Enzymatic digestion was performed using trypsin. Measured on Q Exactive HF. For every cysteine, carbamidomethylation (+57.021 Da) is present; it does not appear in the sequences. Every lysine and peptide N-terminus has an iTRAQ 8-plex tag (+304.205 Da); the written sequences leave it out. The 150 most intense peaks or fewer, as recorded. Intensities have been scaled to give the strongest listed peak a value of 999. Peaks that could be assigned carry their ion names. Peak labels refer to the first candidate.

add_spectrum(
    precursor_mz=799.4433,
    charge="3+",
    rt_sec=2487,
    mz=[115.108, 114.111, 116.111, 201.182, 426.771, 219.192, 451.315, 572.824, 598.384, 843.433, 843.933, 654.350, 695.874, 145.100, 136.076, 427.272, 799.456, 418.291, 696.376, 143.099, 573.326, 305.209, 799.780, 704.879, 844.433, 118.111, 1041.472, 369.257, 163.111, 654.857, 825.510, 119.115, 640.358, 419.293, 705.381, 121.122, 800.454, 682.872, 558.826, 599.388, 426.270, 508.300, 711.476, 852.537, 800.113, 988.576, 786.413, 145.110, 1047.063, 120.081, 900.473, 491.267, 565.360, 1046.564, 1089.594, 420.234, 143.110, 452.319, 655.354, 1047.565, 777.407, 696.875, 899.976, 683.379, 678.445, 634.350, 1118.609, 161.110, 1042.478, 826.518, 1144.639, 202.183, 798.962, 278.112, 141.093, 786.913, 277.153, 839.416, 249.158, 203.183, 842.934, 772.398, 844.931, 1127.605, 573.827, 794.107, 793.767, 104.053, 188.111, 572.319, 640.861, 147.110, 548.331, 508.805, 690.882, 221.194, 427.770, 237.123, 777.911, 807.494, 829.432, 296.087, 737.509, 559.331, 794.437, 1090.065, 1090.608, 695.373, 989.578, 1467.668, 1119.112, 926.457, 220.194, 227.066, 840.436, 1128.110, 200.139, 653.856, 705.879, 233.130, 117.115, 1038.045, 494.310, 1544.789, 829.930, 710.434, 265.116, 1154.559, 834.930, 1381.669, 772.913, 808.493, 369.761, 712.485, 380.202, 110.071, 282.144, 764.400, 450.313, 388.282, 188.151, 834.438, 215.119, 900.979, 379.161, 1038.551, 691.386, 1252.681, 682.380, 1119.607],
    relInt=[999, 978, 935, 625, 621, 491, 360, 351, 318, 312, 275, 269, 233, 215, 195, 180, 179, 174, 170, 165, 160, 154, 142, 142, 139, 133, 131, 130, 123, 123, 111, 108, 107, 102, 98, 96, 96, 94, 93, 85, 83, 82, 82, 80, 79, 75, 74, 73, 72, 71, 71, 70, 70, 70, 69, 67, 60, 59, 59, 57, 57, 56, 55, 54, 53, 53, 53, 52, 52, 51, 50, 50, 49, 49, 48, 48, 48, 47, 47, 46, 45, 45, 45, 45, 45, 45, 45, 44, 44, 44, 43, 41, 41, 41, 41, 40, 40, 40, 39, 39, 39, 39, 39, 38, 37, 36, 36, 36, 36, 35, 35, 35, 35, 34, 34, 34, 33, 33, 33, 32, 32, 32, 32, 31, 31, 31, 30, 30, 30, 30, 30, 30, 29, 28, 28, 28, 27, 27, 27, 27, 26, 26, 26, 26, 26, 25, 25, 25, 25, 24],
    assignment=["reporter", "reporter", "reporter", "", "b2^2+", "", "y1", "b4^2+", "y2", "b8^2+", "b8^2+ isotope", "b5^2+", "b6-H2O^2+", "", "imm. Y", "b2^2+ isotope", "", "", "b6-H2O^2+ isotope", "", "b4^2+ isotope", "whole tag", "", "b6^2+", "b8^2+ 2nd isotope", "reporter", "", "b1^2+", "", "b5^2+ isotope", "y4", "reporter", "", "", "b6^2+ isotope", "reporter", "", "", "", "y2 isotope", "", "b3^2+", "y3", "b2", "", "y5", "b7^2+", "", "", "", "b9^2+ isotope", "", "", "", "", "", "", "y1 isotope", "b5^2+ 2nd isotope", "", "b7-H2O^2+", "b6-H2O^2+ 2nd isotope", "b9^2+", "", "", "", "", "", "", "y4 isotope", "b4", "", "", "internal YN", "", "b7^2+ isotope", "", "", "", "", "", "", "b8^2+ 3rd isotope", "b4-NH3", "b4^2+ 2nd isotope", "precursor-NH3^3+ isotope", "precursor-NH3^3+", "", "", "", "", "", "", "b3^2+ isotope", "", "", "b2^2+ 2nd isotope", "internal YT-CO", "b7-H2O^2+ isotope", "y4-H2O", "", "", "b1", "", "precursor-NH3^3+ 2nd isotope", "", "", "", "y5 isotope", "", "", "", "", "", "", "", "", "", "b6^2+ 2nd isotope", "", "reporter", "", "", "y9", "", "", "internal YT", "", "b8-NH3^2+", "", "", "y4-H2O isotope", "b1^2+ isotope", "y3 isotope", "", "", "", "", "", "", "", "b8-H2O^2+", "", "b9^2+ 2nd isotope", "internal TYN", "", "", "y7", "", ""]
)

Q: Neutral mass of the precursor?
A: 2395.308 Da [(m/z − 1.00728) × 3].

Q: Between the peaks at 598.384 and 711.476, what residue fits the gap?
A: The spacing comes out at 113.092. That corresponds to leucine or isoleucine (L/I), residue mass 113.084.

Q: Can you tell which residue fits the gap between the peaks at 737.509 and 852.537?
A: Measured gap 115.028 versus residue mass 115.027: a match to aspartate (D).

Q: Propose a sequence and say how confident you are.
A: KDYEYTYNLFK [almost certain, 99%]

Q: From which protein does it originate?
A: p23 (G8EEE0), residues 52 to 62.

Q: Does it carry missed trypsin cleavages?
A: 1 missed, following K1.

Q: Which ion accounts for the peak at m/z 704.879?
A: m/z 704.879, ion b6^2+, the first 6 residues (KDYEYT), charge 2+.

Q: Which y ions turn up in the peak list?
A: y1, y2, y3, y4, y5, y7 and y9.